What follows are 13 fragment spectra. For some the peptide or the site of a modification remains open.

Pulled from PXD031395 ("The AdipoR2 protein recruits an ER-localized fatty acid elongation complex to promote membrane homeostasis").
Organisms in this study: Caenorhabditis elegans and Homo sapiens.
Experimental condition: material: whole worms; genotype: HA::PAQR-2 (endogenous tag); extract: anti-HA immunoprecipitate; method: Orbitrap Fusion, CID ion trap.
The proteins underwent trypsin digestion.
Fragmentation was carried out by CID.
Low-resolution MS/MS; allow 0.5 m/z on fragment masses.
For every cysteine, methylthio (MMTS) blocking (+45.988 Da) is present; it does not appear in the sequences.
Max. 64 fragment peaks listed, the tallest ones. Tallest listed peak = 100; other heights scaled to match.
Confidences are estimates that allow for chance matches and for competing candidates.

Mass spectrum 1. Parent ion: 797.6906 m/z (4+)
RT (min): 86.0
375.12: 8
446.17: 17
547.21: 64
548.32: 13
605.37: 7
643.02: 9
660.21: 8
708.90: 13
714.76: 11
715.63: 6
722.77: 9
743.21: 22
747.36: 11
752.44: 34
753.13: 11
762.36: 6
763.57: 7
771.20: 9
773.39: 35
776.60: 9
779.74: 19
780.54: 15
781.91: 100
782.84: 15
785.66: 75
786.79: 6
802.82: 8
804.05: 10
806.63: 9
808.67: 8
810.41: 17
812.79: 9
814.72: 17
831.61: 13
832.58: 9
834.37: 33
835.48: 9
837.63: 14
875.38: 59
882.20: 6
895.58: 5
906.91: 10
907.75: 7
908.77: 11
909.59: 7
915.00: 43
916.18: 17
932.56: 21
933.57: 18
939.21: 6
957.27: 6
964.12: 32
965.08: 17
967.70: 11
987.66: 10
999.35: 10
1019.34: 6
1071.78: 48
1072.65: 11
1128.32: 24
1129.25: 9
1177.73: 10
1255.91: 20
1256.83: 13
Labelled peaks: y3 (375.12) | y4 (446.17) | y5 (547.21) | y5 13C (548.32) | b15^3+ (605.37) | y6 (660.21) | b18^3+ (714.76) | y7 (747.36) | b19^3+ (752.44) | b20^3+ (785.66) | a7 or y22-H2O^3+ (810.41) | y8 (834.37) | y8 13C (835.48) | b24^3+ (915.00) | b8 (939.21) | b16^2+ (964.12) | b26^3+ (967.70) | y26^3+ (987.66) | b18^2+ (1071.78) | b19^2+ (1128.32) | b20^2+ (1177.73)
Proposed sequence: NLDIERPTYTNLNRLISQIVSSITASLR, probability 0.98

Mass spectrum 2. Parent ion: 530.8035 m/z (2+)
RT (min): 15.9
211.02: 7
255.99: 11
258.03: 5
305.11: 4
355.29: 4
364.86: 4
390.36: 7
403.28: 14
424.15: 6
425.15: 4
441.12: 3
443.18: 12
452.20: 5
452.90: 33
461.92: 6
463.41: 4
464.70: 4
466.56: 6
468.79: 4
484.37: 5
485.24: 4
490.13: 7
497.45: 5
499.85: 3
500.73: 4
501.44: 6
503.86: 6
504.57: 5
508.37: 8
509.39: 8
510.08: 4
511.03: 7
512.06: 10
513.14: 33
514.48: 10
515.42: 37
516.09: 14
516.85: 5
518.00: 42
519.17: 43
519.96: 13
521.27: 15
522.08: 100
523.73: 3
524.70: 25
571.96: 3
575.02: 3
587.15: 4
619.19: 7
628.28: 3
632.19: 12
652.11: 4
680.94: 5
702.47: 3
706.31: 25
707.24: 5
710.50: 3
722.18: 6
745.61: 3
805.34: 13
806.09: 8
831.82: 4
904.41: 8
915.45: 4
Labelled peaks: b3 (255.99) | y2-H2O (258.03) | y7^2+ (403.28) | b5-H2O (424.15) | y8^2+ (452.90) | y4 (518.00) | precursor-H2O^2+ (522.08) | y5 (619.19) | y6 (706.31) | y6 13C (707.24) | y7 (805.34) | y8 (904.41)
Proposed sequence: GVVVSTKNEK, probability 0.85
Protein: Large ribosomal subunit protein eL28 (rpl-28, Q21930)

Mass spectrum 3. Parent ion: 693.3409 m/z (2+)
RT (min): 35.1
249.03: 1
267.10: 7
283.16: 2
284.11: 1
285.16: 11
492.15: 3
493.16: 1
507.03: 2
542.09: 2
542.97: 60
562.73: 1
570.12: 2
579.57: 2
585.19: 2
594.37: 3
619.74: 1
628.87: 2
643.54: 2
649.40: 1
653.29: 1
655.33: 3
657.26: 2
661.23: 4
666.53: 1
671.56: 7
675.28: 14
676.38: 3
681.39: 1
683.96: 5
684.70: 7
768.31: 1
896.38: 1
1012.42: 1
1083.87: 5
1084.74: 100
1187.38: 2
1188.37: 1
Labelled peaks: y4 (492.15) | y4 13C (493.16) | y10^2+ (594.37) | y5 (655.33)
Proposed sequence: VVGSM[Oxidation]QLYSTER, probability 0.80

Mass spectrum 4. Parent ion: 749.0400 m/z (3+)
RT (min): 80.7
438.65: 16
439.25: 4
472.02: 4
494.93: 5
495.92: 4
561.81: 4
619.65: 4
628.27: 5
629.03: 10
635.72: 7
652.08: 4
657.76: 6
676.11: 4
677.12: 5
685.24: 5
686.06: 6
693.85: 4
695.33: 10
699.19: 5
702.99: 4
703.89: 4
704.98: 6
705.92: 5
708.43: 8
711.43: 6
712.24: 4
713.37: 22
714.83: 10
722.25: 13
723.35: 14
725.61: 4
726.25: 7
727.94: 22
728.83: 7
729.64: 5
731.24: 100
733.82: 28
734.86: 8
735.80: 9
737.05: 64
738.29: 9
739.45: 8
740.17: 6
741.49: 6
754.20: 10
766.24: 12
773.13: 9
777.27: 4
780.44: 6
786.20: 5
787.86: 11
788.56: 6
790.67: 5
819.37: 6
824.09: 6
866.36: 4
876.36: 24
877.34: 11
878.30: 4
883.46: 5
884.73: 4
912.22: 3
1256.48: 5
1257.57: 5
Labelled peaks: y7^2+ (438.65) | b11^2+ (629.03) | b13^2+ (733.82) | y7 (876.36) | y7 13C (877.34) | b11 (1256.48)
Proposed sequence: ALSELTYDSLYLPNDFVER, probability 0.30

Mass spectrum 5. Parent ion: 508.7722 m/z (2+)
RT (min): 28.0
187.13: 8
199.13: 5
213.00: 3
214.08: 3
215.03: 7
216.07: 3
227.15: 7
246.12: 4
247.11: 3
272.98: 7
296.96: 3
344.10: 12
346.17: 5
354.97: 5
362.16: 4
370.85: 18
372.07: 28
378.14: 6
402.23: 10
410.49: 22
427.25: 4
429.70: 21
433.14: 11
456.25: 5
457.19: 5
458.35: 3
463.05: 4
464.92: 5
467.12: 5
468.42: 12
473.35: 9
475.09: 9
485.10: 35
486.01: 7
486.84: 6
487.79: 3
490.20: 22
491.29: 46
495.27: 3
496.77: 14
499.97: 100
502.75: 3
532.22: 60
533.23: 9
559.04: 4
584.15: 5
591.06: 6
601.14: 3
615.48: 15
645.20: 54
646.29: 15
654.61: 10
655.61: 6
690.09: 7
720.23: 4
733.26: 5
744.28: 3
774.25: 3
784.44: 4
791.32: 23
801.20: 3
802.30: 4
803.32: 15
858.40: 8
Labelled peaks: -
Proposed sequence: unidentified

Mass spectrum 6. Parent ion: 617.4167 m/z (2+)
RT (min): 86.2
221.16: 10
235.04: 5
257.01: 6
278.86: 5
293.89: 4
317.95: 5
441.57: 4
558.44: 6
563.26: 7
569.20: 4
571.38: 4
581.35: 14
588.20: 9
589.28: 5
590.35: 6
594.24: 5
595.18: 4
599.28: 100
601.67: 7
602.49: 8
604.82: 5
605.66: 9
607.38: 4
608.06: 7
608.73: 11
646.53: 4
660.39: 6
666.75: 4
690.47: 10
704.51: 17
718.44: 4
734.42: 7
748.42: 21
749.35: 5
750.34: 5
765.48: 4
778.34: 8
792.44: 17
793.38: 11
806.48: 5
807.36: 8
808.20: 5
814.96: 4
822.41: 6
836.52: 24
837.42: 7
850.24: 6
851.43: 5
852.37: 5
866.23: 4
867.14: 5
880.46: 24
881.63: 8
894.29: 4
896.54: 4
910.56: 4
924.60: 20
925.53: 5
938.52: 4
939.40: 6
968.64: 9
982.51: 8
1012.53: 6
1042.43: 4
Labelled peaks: -
Proposed sequence: not identified

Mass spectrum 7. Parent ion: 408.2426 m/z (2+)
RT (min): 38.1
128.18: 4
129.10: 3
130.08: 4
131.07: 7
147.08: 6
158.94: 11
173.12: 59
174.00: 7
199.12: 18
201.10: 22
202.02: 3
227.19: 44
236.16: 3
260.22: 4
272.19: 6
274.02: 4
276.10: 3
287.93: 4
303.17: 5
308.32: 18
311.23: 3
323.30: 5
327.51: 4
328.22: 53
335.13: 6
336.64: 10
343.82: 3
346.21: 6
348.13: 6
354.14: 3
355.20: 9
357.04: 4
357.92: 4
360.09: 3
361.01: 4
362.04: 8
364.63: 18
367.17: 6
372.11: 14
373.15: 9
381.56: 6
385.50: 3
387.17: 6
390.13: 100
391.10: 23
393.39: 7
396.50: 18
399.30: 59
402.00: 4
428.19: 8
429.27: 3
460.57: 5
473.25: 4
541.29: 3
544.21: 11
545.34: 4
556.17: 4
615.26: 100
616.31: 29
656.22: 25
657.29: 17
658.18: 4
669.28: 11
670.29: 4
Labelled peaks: y1 (147.08) | a2 (173.12) | b2 (201.10) | y2 (260.22) | b3 (272.19) | y5^2+ (308.32) | y6^2+ (364.63) | y3-NH3 (390.13) | precursor-H2O^2+ (399.30) | y4 (544.21) | y4 13C (545.34) | b5 (556.17) | y5 (615.26) | y5 13C (616.31) | b6 (669.28) | b6 13C (670.29)
Proposed sequence: SIAHFLK, probability 0.45

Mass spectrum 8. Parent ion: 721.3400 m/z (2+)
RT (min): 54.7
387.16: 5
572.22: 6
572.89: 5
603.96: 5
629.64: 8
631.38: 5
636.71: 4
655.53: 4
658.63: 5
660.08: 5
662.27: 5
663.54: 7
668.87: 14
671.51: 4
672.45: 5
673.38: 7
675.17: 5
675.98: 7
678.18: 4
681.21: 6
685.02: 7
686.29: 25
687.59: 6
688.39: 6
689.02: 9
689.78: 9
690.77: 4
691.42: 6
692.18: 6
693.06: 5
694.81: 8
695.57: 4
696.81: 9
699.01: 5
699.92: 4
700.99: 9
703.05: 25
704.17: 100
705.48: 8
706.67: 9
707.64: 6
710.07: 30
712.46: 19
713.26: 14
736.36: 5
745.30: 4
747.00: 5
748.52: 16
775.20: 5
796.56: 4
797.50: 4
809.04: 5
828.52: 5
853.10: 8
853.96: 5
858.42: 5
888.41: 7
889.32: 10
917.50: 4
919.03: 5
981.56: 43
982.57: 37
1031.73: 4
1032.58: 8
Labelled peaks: -
Proposed sequence: unknown

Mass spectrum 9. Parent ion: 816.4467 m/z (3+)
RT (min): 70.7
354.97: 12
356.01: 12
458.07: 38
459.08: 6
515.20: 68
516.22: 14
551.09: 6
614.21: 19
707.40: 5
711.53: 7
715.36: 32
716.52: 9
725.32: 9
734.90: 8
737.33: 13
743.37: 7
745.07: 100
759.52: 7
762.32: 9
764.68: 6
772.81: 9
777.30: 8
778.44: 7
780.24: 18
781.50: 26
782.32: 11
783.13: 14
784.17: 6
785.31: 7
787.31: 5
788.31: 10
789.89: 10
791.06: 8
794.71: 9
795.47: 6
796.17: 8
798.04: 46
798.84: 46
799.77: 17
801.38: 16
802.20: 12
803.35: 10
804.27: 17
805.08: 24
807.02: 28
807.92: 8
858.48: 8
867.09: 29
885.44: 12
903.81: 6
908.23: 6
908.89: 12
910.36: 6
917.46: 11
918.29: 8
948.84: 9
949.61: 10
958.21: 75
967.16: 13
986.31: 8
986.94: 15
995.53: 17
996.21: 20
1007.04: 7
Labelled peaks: b4 (354.97) | y4 (458.07) | y4 13C (459.08) | y5 (515.20) | y5 13C (516.22) | y6 (614.21) | y14^2+ (707.40) | y7 (715.36) | y7 13C (716.52) | b14^2+ (725.32) | a8 (777.30) | b8-H2O (787.31) | b17^2+ (867.09) | y9 (885.44) | b18^2+ (917.46) | b19-H2O^2+ (958.21) | b19^2+ (967.16) | b20^2+ (995.53)
Proposed sequence: AVLAHVDVQTLSSQLAVTVGPGER, probability 0.90
Protein: Immunoglobulin superfamily member 8 (IGSF8, Q969P0)

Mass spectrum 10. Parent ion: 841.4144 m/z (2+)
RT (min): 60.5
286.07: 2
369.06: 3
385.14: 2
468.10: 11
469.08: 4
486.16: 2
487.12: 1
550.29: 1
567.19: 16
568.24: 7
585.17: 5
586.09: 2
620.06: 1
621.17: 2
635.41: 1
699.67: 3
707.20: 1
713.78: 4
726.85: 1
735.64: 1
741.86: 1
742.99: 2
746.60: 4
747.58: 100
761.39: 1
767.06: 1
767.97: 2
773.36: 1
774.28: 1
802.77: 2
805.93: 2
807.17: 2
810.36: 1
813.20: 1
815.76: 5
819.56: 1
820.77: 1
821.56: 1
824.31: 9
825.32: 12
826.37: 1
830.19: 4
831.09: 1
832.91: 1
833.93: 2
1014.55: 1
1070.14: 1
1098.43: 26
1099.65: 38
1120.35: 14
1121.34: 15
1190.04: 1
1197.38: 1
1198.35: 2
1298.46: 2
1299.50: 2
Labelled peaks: -
Proposed sequence: no peptide assigned

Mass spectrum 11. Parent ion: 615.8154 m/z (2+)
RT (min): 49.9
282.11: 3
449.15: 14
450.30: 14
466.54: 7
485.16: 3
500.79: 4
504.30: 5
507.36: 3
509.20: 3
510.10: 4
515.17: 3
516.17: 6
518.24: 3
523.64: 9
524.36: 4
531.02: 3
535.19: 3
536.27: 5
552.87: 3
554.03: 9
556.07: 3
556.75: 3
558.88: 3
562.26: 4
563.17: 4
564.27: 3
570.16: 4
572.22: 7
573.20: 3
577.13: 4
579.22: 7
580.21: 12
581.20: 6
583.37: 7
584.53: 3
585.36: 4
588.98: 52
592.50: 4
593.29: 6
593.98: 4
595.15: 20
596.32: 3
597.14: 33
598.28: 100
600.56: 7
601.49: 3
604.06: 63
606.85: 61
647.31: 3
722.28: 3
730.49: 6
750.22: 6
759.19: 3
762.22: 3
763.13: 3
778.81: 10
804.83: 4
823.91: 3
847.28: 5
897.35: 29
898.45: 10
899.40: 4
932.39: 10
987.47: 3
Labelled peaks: -
Proposed sequence: unidentified

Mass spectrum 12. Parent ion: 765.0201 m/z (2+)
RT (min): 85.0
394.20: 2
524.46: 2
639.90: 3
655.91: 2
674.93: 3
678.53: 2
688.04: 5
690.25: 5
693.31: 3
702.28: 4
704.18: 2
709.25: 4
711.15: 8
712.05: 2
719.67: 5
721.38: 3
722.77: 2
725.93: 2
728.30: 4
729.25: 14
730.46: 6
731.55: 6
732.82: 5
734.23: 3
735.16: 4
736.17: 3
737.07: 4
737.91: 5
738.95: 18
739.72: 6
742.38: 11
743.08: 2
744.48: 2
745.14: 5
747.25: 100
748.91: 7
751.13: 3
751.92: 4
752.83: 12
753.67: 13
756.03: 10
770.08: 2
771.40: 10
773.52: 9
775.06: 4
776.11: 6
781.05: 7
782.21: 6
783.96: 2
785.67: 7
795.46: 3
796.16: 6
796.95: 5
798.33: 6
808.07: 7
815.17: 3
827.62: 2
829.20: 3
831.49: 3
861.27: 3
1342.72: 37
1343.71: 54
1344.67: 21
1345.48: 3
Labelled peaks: -
Proposed sequence: unidentified

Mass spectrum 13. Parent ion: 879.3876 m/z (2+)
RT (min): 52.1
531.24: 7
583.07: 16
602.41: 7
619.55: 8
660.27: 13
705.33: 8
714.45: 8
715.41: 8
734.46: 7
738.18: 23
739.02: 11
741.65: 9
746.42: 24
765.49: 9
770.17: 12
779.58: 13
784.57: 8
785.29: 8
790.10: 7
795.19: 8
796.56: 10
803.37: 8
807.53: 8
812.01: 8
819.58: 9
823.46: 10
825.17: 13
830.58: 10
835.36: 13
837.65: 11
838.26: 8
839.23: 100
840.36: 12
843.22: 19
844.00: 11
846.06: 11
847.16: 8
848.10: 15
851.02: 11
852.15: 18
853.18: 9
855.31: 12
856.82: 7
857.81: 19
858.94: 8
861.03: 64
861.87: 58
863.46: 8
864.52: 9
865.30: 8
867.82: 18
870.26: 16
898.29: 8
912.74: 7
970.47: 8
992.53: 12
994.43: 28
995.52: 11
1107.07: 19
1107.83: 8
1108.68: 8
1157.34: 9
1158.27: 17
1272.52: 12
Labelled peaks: y4 (531.24) | b6-H2O (583.07) | y5 (660.27) | b8-H2O (803.37) | y6 (823.46) | precursor-H2O^2+ (870.26) | y8 (994.43) | y8 13C (995.52) | y9 (1157.34) | y10 (1272.52)
Proposed sequence: EGLDADYGNYENEIR, probability 0.80